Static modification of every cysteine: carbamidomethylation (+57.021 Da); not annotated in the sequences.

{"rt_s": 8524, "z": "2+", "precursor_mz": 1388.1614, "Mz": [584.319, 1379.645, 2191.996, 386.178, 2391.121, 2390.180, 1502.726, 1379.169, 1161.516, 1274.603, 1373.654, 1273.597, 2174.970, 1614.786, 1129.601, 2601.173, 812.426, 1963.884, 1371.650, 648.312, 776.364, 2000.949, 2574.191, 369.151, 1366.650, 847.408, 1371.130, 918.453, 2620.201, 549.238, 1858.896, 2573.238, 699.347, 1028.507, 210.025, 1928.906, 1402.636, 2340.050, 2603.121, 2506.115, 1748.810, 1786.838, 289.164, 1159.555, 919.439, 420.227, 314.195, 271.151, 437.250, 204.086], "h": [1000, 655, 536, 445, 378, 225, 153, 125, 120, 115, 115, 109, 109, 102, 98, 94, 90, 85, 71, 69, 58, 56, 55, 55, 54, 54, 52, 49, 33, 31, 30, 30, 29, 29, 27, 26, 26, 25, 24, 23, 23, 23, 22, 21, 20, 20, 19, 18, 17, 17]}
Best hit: RNDYVQAANELVENMSELDFYVR [confident, 99%]
Precursor error: +4.1 ppm
Explained intensity: 75%
Order not fixed by the main ion series: R1-N2, N9-E10, S16-E17, Y21-V22
Interpreted peaks: 271.151 [b2], 369.151 [b3-NH3], 386.178 [b3], 420.227 [y3-NH3], 437.250 [y3], 549.238 [b4], 584.319 [y4], 648.312 [b5], 699.347 [y5], 776.364 [b6], 812.426 [y6], 847.408 [b7], 918.453 [b8], 1028.507 [y8], 1159.555 [y9], 1161.516 [b10], 1273.597 [y10], 1274.603 [b11], 1379.169 [precursor-H2O²⁺], 1379.645 [precursor-NH3²⁺], 1402.636 [y11], 1502.726 [b13], 1614.786 [y13], 1928.906 [y16], 1963.884 [b17], 2174.970 [b19-NH3], 2191.996 [b19], 2601.173 [b22]

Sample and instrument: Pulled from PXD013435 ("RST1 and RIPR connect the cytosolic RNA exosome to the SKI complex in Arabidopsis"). Derived from Arabidopsis thaliana. Recorded for this sample: strain: Col-0; material: flower buds. The protein sample was treated with trypsin for digestion. Measurements were performed with Q Exactive as the instrument.